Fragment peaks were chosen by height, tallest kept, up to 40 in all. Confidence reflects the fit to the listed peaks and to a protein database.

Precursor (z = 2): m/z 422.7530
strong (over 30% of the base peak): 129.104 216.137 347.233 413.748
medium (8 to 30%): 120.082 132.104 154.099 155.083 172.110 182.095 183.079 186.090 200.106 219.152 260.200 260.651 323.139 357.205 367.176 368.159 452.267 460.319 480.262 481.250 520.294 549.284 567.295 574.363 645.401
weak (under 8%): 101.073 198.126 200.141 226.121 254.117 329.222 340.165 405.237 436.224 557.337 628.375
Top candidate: QAANISKL, 0.99
Molecular formula: C36H65N11O12 | Cleavages seen: 6 of 7 | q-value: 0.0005 | Protein match: Cold-shock protein (KII88_07250, A0AB35G037) | Order taken from the database: Q1-A2
Fragment annotation: 101.073 a1; 132.104 y1; 172.110 a2; 182.095 b2-H2O; 183.079 b2-NH3; 186.090 int(AN); 198.126 int(SK-H2O); 200.106 b2; 216.137 int(SK); 254.117 b3-NH3; 260.200 y2; 329.222 y3-H2O; 347.233 y3; 357.205 b7(2+); 367.176 b4-H2O; 368.159 b4-NH3; 413.748 prec-H2O(2+); 460.319 y4; 480.262 b5-H2O; 481.250 b5-NH3; 557.337 y5-NH3; 567.295 b6-H2O; 574.363 y5; 628.375 y6-NH3; 645.401 y6

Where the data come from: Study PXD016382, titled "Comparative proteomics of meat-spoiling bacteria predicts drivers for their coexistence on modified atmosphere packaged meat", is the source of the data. Sample details: material: bacterial cells; medium: meat simulation medium; time: exponential growth phase. Cleavage enzyme: trypsin. Spectra were recorded on Q Exactive HF-X using HCD fragmentation.